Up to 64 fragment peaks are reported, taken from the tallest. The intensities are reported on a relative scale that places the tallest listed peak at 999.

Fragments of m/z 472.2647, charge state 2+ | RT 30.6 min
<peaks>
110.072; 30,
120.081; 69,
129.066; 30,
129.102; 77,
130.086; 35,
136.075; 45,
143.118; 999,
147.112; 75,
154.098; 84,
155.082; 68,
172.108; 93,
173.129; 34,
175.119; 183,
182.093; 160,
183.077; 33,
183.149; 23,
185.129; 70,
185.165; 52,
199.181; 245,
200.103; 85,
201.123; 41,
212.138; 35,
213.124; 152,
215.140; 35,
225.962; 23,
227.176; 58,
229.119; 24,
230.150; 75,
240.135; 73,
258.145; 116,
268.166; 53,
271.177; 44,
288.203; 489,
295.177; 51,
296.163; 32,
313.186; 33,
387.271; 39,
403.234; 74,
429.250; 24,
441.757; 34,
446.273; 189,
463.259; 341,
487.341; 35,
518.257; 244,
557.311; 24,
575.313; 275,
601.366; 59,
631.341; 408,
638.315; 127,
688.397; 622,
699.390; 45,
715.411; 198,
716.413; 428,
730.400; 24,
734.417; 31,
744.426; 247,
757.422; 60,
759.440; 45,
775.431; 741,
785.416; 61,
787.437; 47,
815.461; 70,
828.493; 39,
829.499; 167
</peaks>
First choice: QAILDDLR
Est. probability: 0.75
Other candidates: QAIIDDLR, 0.25
Observed mass: 942.515 Da
Explained peaks under the best match: y2 (288.203) | y5 (631.341) | precursor-H2O++ (463.259) | y6 (744.426) | y4 (518.257) | y1 (175.119) | b2-H2O (182.093) | b6-H2O (638.315) | a2 (172.108) | b2 (200.103) | y3 (403.234) | y7 (815.461) | b3-H2O (295.177) | y2-NH3 (271.177) | b2-NH3 (183.077) | b3 (313.186) | b3-NH3 (296.163)

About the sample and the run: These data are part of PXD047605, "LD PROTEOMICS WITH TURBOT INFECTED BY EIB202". Taxonomy: Scophthalmus maximus. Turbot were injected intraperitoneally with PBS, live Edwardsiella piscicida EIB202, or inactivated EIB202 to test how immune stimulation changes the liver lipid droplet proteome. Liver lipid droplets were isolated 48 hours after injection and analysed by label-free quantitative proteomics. Conditions of this sample: material: liver lipid droplets; time: 48 hours post-injection; treatment: PBS injection (control). Enzyme used for proteolysis: trypsin. Instrument: Q Exactive HF, HCD.